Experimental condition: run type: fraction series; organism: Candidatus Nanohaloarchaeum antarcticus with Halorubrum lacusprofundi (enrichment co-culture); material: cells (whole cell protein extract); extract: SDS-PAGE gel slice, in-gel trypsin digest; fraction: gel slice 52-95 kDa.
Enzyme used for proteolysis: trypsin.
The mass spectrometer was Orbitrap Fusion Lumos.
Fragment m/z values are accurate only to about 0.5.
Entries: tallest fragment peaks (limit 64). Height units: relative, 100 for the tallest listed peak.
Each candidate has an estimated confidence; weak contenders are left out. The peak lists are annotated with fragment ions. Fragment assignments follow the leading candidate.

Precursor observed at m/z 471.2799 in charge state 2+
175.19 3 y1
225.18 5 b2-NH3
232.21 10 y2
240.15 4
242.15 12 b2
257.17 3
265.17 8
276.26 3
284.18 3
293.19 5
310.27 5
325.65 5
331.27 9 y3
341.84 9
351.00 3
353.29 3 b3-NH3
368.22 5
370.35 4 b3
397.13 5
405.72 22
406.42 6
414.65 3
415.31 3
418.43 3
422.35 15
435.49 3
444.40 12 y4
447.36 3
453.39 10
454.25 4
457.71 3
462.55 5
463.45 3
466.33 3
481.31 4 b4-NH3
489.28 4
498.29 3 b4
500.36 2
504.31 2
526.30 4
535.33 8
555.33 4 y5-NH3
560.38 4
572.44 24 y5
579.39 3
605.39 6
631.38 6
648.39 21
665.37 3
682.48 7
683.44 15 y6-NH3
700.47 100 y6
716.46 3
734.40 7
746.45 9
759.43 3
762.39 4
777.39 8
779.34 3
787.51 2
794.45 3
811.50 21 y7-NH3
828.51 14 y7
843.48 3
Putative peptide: IQQQLVGR
P(correct): 99%
Modifications: none; Chemical formula: C40H72N14O12; Matched intensity: 49%; Residues whose order the peaks leave open: none